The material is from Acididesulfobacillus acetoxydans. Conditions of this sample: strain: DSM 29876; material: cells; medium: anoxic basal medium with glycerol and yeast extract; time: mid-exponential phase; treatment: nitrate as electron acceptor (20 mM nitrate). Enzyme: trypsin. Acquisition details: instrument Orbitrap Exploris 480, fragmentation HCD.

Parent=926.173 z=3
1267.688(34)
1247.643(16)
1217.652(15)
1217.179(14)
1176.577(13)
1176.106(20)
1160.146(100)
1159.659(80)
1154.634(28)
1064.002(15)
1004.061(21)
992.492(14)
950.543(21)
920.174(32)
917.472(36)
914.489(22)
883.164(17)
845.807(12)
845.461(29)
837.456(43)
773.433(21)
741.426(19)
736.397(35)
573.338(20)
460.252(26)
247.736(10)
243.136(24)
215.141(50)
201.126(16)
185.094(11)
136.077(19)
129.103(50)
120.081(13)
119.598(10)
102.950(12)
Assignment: EITDPTLKRPSAELAGFLTYLTPSR
Match confidence: 0.90
Other possibilities: none in contention
Chemical formula: C125H202N32O39
Calculated mass: 2775.4807 Da
Bonds covered: 11 of 24
Residues whose order the peaks leave open: P5-L7, K8-A15, G16-F17, T22-R25
Peak identities: y(21)++ 1159.66, a(2) 215.14, y(7) 837.46, y(6) 736.40, y(23)++ 1267.69, precursor-H2O+++ 920.17, y(23)+++ 845.46, y(10) 1154.63, y(4) 460.25, b(2) 243.14, y(8) 950.54, y(18)++ 1004.06, y(5) 573.34, Imm-Y 136.08, y(24)+++ 883.16, y(22)++ 1217.18, Imm-F 120.08, int. PS 185.09